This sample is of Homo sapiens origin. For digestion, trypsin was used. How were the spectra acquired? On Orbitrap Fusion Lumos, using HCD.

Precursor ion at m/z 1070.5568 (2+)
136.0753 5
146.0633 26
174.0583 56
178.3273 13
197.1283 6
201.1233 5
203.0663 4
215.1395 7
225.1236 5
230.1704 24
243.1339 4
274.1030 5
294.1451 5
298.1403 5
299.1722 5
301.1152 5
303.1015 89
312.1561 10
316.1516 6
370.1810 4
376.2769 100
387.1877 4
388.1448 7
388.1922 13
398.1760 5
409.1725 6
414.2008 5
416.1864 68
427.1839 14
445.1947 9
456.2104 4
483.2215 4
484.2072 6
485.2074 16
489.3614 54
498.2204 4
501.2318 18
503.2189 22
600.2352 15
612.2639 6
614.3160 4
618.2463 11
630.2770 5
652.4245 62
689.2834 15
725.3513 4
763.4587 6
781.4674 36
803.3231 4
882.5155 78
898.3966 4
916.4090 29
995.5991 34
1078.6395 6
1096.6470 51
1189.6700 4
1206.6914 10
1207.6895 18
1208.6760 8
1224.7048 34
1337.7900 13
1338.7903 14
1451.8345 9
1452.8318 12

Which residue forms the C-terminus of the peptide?
Residue: lysine (K).

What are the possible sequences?
1. [+42.0106]-MELSDANLQTLTEYLK[+229.1629] [high, 99%]

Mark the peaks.
136.0753: Y immonium, 146.0633: a1, 174.0583: b1, 197.1283: int(TL-18), 201.1233: int(LS), 203.0663: int(SD), 215.1395: int(TL), 225.1236: int(EL-18), 230.1704: tag ion, 243.1339: int(EL), 274.1030: int(SDA), 298.1403: int(LSD-18), 299.1722: int(ANL), 301.1152: int(DAN), 303.1015: b2, 316.1516: int(LSD), 376.2769: y1, 387.1877: int(LSDA), 388.1448: int(SDAN), 388.1922: a3, 398.1760: b3-18, 414.2008: int(DANL), 416.1864: b3, 445.1947: int(ELSD), 485.2074: b4-18, 489.3614: y2, 503.2189: b4, 600.2352: b5-18, 618.2463: b5, 652.4245: y3, 689.2834: b6, 763.4587: y4-18, 781.4674: y4, 803.3231: b7, 882.5155: y5, 898.3966: b8-18, 916.4090: b8, 995.5991: y6, 1078.6395: y7-18, 1096.6470: y7, 1206.6914: y8-18, 1207.6895: y8-17, 1224.7048: y8, 1337.7900: y9, 1338.7903: y9+i, 1451.8345: y10, 1452.8318: y10+i

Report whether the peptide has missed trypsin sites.
Missed cleavages: none.